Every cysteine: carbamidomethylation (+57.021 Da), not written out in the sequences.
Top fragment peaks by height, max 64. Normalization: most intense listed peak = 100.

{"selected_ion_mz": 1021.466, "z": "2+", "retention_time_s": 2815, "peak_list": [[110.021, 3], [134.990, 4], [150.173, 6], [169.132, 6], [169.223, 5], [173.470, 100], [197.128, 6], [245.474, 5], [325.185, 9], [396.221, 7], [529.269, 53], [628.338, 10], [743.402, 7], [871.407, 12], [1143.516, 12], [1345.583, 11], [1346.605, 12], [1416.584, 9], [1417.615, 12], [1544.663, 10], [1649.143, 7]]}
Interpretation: ETAPVQASDADEAEVPQER (prob. 90%)
Modifications: none
Elemental formula: C83H132N24O36
Intensity explained: 37%
Bond coverage: 5 of 18
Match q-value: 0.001
Residues the ladder does not order: E1-V5, Q6-A7, S8-D9, A10-E14, P16-R19
Explained peaks: 325.185 internal-PVQ | 396.221 internal-APVQ | 529.269 y4 | 628.338 y5 | 1143.516 y10 | 1345.583 y12 | 1544.663 y14

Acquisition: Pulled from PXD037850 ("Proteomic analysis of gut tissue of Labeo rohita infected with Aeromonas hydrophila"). In terms of species, the sample is from Labeo rohita. Sample conditions: material: intestine tissue; treatment: vehicle (PBS injection); time: 48 hours post infection. Proteolytic enzyme: trypsin. The peptide ions were fragmented by HCD; the mass spectrometer was Orbitrap Fusion.